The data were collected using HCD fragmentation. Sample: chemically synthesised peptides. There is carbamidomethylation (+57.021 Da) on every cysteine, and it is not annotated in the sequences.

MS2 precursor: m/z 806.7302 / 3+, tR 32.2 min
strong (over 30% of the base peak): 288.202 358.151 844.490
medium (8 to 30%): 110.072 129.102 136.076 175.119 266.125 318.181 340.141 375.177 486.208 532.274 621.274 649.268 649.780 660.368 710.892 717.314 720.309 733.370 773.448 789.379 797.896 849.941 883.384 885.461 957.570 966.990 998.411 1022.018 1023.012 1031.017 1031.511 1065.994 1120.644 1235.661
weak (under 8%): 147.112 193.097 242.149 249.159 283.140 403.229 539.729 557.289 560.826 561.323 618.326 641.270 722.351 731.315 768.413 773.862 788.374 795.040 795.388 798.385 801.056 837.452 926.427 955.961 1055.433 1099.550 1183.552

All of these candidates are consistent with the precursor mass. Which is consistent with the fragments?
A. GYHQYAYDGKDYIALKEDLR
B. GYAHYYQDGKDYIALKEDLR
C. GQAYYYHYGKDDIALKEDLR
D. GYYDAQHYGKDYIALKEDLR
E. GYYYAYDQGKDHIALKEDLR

A, that is, GYHQYAYDGKDYIALKEDLR. Matched ions (b and y): 29 for A, 21 for B, 12 for C, 19 for D and 11 for E.

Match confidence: very high, 99%
Ions assigned:
110.072 → imm(H)
136.076 → imm(Y)
175.119 → y1
193.097 → a2
266.125 → internal-HQ
288.202 → y2
340.141 → b3-H2O
358.151 → b3
403.229 → y3
486.208 → b4
532.274 → y4
560.826 → y9^2
561.323 → y9^2 iso1
618.326 → y10^2
641.270 → b11-NH3^2
649.268 → b5
649.780 → b11^2
660.368 → y5
710.892 → y12^2
720.309 → b6
731.315 → b12^2
733.370 → y18^3
768.413 → y13^2
773.448 → y6
801.056 → prec-NH3^3
844.490 → y7
849.941 → y14^2
883.384 → b7
885.461 → y15^2
957.570 → y8
966.990 → y16^2
998.411 → b8
1022.018 → y17-H2O^2
1031.017 → y17^2
1031.511 → y17^2 iso1
1055.433 → b9
1065.994 → b18^2
1099.550 → y18^2
1120.644 → y9
1235.661 → y10